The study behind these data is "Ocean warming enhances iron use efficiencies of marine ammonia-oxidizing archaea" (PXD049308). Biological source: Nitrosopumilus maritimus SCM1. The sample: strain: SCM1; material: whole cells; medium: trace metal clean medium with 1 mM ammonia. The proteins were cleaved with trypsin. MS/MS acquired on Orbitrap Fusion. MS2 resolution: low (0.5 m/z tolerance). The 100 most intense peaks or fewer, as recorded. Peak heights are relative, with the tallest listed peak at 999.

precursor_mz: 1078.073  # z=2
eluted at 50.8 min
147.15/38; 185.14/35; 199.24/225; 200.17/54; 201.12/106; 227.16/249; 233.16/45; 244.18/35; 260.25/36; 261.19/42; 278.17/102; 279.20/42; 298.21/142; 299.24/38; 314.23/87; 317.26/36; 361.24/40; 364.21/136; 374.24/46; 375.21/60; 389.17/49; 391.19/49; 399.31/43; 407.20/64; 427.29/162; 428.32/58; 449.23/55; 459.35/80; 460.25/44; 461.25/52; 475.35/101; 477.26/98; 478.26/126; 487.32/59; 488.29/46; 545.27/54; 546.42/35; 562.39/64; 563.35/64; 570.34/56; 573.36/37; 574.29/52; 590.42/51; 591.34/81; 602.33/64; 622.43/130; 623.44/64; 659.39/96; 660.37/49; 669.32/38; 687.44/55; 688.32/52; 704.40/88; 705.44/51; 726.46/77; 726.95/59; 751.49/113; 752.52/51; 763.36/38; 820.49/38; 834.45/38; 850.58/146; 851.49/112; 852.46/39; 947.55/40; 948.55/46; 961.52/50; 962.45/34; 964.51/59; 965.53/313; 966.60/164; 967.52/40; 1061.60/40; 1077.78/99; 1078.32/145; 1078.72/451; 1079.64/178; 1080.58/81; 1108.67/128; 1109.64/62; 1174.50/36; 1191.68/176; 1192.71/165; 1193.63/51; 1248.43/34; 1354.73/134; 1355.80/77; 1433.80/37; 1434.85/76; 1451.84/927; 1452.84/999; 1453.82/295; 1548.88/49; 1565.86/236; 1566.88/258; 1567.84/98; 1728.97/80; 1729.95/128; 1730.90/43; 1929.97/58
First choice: LIAEYNPYLLDVEFNTLK (99%)
Chemical formula: C102H155N21O30
Cleavages seen: 15 of 17
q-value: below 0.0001
Protein's organism: Nitrosopumilus maritimus
Observed mass: 2154.131 Da
Order not shown by the fragments: none
Explained peaks: 1452.84 (y12+ M+1) | 1451.84 (y12+) | 965.53 (y8+) | 1566.88 (y13+ M+1) | 227.16 (b2+) | 1565.86 (y13+) | 199.24 (a2+) | 1191.68 (y10+) | 1192.71 (y10+ M+1) | 966.60 (y8+ M+1) | 427.29 (b4+) | 850.58 (y7+) | 298.21 (b3+) | 1354.73 (y11+) | 622.43 (y5+) | 751.49 (y6+) | 475.35 (y4+) | 704.40 (b6+) | 1728.97 (y14+) | 726.46 (y12++) | 1355.80 (y11+ M+1) | 1434.85 (y12-NH3+) | 562.39 (a5+) | 623.44 (y5+ M+1) | 964.51 (b8+) | 428.32 (b4+ M+1) | 687.44 (b6-NH3+) | 752.52 (y6+ M+1) | 590.42 (b5+) | 705.44 (b6+ M+1) | 1548.88 (y13-NH3+) | 948.55 (y8-NH3+) | 399.31 (a4+) | 361.24 (y3+) | 1061.60 (y9-NH3+) | 147.15 (y1+) | 573.36 (b5-NH3+) | 1433.80 (y12-H2O+) | 260.25 (y2+)